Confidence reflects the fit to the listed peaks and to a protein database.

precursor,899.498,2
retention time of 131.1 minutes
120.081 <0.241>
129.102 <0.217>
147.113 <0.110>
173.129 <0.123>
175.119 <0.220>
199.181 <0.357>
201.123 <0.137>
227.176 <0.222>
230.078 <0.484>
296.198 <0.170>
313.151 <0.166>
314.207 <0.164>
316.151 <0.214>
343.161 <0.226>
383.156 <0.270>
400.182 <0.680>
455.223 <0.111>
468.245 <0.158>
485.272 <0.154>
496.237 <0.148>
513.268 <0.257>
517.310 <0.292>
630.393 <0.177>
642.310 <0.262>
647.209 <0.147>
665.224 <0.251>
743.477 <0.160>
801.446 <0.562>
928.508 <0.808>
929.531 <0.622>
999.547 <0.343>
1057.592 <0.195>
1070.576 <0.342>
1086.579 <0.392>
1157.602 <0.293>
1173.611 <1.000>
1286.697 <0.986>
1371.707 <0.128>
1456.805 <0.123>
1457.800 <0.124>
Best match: LISIDVSPELEVENLK (confidence 90%)
Matched intensity: 18% | Bonds covered: 6 of 15 | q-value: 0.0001 | Order not fixed by the main ion series: D5-V6, P8-L15
Identified fragments: 129.102 [y1-H2O+] | 147.113 [y1+] | 199.181 [a2+] | 227.176 [b2+] | 296.198 [b3-H2O+] | 314.207 [b3+] | 485.272 [y4-H2O+] | 1070.576 [y9+] | 1157.602 [y10+] | 1371.707 [y12+]

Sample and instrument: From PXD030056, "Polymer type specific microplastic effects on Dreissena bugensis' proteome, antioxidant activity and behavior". Sample source (organism): Dreissena rostriformis bugensis. Conditions of this sample: material: digestive gland. The digesting enzyme was trypsin. Acquired on Q Exactive HF-X.